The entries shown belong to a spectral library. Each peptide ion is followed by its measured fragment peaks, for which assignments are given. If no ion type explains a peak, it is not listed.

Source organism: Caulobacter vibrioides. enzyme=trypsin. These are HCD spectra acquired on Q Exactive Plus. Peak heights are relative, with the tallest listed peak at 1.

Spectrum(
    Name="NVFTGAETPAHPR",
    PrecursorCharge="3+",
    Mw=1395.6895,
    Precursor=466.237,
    productMz=np.array([186.12, 577.32, 120.08, 272.17, 169.10, 214.12, 141.10, 678.37, 935.47, 221.13, 289.16, 807.41, 159.08, 110.07, 129.07, 230.11, 409.23, 175.12, 572.28, 102.06, 249.12, 480.27, 101.07, 343.17, 359.15, 878.45, 306.15, 258.11, 201.09, 339.69, 560.29, 468.24, 1036.52, 361.19, 212.10, 789.39, 395.20, 459.23]),
    intensity=np.array([1.00, 0.48, 0.45, 0.23, 0.22, 0.20, 0.20, 0.20, 0.18, 0.17, 0.13, 0.13, 0.11, 0.09, 0.08, 0.08, 0.08, 0.08, 0.08, 0.07, 0.06, 0.05, 0.05, 0.05, 0.05, 0.05, 0.04, 0.04, 0.04, 0.04, 0.04, 0.04, 0.03, 0.03, 0.03, 0.03, 0.03, 0.03]),
    assignment=["a2", "y5", "Imm-F", "y2", "PA internal", "b2", "PA-CO internal", "y6", "y9", "FT-CO internal", "y5^2", "y7", "TG internal", "Imm-H", "GA internal", "TGA internal", "y3", "y1", "b6-H2O", "Imm-E", "FT internal", "y4", "GA-CO internal", "b3-H2O", "TGAE internal", "y8", "PAH internal", "GAE internal", "AE internal", "y6^2", "y5-NH3", "y9^2", "y10", "b3", "TGA-H2O internal", "y7-H2O", "y7-H2O^2", "y9-H2O^2"]
)
Reliability: 0.99

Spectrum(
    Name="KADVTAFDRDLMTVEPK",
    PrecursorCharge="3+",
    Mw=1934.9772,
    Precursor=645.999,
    productMz=np.array([244.17, 904.95, 355.20, 226.15, 868.93, 147.11, 904.45, 724.36, 761.88, 199.11, 811.41, 732.86, 847.42, 159.08, 298.14, 711.36, 616.82, 782.39, 846.91, 200.14, 682.33, 414.23, 183.11, 373.21, 182.13, 723.86, 187.07]),
    intensity=np.array([1.00, 0.21, 0.20, 0.20, 0.15, 0.14, 0.14, 0.10, 0.09, 0.09, 0.08, 0.05, 0.05, 0.05, 0.04, 0.04, 0.04, 0.04, 0.03, 0.03, 0.03, 0.03, 0.03, 0.03, 0.03, 0.03, 0.03]),
    assignment=["y2", "y16^2+i", "y3-H2O", "y2-H2O", "y15^2", "y1", "y16^2", "b13-NH3^2", "y13^2", "b4-NH3^2", "y14^2", "b13^2", "b15^2+i", "AD-CO internal", "b3-NH3", "y12^2", "b11^2", "b14^2", "b15^2", "b2", "b12^2", "b4", "b2-NH3", "y3", "b2-H2O", "b13-H2O^2", "AD internal"]
)
Reliability: 0.99

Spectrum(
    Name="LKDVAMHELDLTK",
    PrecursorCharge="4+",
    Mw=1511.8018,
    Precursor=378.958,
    productMz=np.array([129.10, 110.07, 248.16, 147.11, 130.09, 428.23, 718.40, 361.25, 230.15, 495.22, 242.19, 357.21, 417.18, 476.27, 398.15, 462.73, 456.28]),
    intensity=np.array([1.00, 0.43, 0.37, 0.33, 0.24, 0.17, 0.14, 0.12, 0.11, 0.10, 0.06, 0.06, 0.05, 0.05, 0.04, 0.04, 0.04]),
    assignment=["y1-H2O", "Imm-H", "y2", "y1", "y1-NH3", "y7^2", "y6", "y3", "y2-H2O", "HELD internal", "b2", "b3", "DVAM internal", "y4", "MHE internal", "b8^2", "b4"]
)
Reliability: 0.99

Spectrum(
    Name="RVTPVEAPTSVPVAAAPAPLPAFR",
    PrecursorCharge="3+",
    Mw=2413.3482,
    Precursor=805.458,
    productMz=np.array([868.50, 1137.62, 753.42, 268.17, 1109.63, 700.42, 197.13, 169.13, 1277.73, 339.20, 939.54, 1020.54, 560.31, 490.28, 169.10, 1081.61, 682.39, 1010.58, 1547.87, 510.78, 350.71, 1546.87, 1038.56, 1011.57, 175.12, 771.45, 240.13, 1120.61, 473.25, 410.24]),
    intensity=np.array([1.00, 0.41, 0.28, 0.23, 0.19, 0.18, 0.16, 0.15, 0.15, 0.14, 0.11, 0.11, 0.11, 0.10, 0.09, 0.08, 0.08, 0.08, 0.04, 0.04, 0.04, 0.04, 0.04, 0.04, 0.03, 0.03, 0.03, 0.03, 0.02, 0.02]),
    assignment=["y8", "b11", "b7", "PVA internal", "a11", "y6", "PV internal", "PV-CO internal", "y13", "PVAA internal", "y9", "b10-H2O", "b11-H2O^2", "y4", "AP internal", "y11", "b6", "y10", "y16-NH3", "b10-H2O^2", "y6^2", "b16", "b10", "b21^2", "y1", "y7", "AAP internal", "b23^2", "y4-NH3", "PVAAA internal"]
)
Reliability: 0.99

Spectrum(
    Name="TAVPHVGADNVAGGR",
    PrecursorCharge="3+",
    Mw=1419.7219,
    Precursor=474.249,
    productMz=np.array([360.20, 145.10, 173.09, 235.12, 816.40, 289.16, 915.46, 526.76, 110.07, 962.47, 175.12, 575.29, 209.14, 101.07, 334.19, 573.31, 158.09, 237.13, 207.12, 459.27, 343.17, 577.27, 799.37, 215.11, 848.43, 1052.53, 272.14, 232.14, 272.16, 143.12, 112.09, 462.25, 129.07, 171.11, 624.83, 180.60]),
    intensity=np.array([1.00, 0.87, 0.75, 0.72, 0.46, 0.36, 0.31, 0.24, 0.23, 0.20, 0.19, 0.16, 0.15, 0.14, 0.14, 0.13, 0.13, 0.12, 0.10, 0.09, 0.08, 0.08, 0.07, 0.07, 0.07, 0.06, 0.06, 0.04, 0.04, 0.03, 0.03, 0.03, 0.03, 0.03, 0.02, 0.02]),
    assignment=["y4", "a2", "b2", "PH internal", "y9", "y3", "y10", "y11^2", "Imm-H", "b10", "y1", "y12^2", "HV-CO internal", "GA-CO internal", "VPH internal", "y6", "y1-NH3", "HV internal", "PH-CO internal", "y5", "y4-NH3", "PHVGAD internal", "y9-NH3", "y2-NH3", "b9", "y11", "y3-NH3", "y2", "b3", "AV-CO internal", "Imm-R-NH3", "PHVGA internal", "GA internal", "AV internal", "y13^2", "y4^2"]
)
Reliability: 0.99

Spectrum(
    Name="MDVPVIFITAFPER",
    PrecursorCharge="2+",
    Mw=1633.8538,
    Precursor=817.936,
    productMz=np.array([980.52, 247.07, 1289.72, 197.13, 720.37, 1093.60, 169.13, 833.45, 310.21, 457.28, 548.28, 346.14, 1192.68, 619.32, 401.21, 175.12, 443.19, 219.08, 542.27, 570.36, 296.20, 384.19]),
    intensity=np.array([1.00, 0.85, 0.84, 0.80, 0.59, 0.58, 0.52, 0.47, 0.36, 0.27, 0.21, 0.20, 0.20, 0.20, 0.18, 0.18, 0.15, 0.14, 0.06, 0.05, 0.05, 0.05]),
    assignment=["y8", "b2", "y11", "VP internal", "y6", "y9", "VP-CO internal", "y7", "PVI internal", "PVIF internal", "y4", "b3", "y10", "y5", "y3", "y1", "b4", "a2", "b5", "PVIFI internal", "VPV internal", "y3-NH3"]
)
Reliability: 0.99